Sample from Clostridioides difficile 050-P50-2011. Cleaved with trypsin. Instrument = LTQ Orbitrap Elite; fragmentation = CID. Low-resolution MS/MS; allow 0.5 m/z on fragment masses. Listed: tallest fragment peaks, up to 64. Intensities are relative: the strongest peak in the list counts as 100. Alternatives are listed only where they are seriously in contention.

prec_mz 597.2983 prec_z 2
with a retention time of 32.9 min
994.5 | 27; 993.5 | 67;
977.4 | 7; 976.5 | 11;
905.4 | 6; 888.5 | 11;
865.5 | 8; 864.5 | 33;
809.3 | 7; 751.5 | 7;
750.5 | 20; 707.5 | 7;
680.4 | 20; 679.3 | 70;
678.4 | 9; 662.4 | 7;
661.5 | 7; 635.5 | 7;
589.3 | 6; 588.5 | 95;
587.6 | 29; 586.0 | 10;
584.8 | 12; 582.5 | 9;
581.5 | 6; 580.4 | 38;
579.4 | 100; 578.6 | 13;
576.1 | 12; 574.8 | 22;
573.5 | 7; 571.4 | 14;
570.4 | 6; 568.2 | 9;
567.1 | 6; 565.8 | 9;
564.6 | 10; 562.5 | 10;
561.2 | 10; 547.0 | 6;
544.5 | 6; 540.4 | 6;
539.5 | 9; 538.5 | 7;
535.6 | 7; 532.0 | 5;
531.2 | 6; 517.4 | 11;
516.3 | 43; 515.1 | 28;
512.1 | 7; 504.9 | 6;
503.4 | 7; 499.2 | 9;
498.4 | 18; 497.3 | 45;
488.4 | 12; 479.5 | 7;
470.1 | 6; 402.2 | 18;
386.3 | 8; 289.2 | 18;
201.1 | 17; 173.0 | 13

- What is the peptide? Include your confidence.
  TVENAYNLNR
Estimated confidence: 0.99
Other candidates: none

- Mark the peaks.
  289.2 y2
402.2 y3
516.3 y4
679.3 y5
750.5 y6
864.5 y7
993.5 y8
497.3 y8(2+)
547.0 y9(2+)
201.1 b2
515.1 b5
678.4 b6
905.4 b8
488.4 y8-H2O(2+)
888.5 b8-NH3
173.0 a2
588.5 prec-H2O(2+)
517.4 y4 M+1
680.4 y5 M+1
751.5 y6 M+1
865.5 y7 M+1
994.5 y8 M+1

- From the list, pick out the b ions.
  b2, b5, b6 and b8.

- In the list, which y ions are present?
  y2, y3, y4, y5, y6, y7, y8 and y9.

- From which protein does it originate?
  Hydrolase (SAMEA1402366_00732, A0AB74R0J5), residues 92 to 101; it is shared, with other genes numbering 4.